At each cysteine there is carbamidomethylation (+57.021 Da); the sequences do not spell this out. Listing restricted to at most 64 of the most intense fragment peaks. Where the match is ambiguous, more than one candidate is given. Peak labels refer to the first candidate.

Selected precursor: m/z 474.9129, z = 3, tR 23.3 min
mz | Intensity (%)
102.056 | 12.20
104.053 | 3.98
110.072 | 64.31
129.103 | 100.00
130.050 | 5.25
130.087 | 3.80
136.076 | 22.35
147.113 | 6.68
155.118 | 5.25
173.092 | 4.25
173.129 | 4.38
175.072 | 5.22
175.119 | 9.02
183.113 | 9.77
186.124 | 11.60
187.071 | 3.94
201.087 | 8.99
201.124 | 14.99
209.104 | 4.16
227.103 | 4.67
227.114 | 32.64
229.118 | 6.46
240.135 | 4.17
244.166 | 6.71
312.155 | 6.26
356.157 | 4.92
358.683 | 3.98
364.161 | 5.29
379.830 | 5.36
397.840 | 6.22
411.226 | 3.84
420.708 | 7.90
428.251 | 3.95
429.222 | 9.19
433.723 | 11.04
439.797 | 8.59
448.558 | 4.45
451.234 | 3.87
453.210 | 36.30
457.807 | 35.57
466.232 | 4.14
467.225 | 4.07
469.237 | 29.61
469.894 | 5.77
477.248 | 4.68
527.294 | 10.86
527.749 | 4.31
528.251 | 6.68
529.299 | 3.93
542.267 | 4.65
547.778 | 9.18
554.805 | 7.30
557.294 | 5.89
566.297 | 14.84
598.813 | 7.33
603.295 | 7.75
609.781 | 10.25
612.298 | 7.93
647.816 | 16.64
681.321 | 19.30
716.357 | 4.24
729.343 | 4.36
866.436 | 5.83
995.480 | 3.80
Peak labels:
ion	m/z
Imm-E	102.056
Imm-H	110.072
int. AE-CO	173.092
b2-NH3	183.113
int. GK	186.124
int. EG	187.071
int. AE	201.087
int. EV-CO	201.124
y2-H2O	209.104
int. PE	227.103
y2	227.114
int. EV	229.118
b3-NH3	312.155
y3	356.157
int. PEH	364.161
b4-NH3	411.226
b8-NH3++	420.708
b4	428.251
b8++	429.222
y8++	433.723
y4	453.210
parent-NH3+++	469.237
b9-NH3++	477.248
a5	529.299
y10++	547.778
b5	557.294
y5	566.297
b11++	598.813
y11-H2O++	603.295
y11++	612.298
y12++	647.816
y6	681.321
y8	866.436
y9	995.480
Candidates:
1. KAEVEGKDLPEHA - 99%
Mods: none; Formula: C61H99N17O22; Precursor error: +1.3 ppm; Measured neutral mass: 1421.717 Da; Residues the ladder does not order: G6-K7, H12-A13

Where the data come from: Sample origin: Homo sapiens. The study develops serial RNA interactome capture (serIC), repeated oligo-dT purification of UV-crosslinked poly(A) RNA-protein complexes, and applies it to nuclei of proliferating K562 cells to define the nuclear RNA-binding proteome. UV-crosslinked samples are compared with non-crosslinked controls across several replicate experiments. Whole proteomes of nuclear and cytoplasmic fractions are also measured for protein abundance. Experimental condition: strain: K562; material: nuclear fraction; extract: total protein; method: nanoLC-MS/MS Q Exactive Plus, data-dependent. The peptide ions were fragmented by HCD.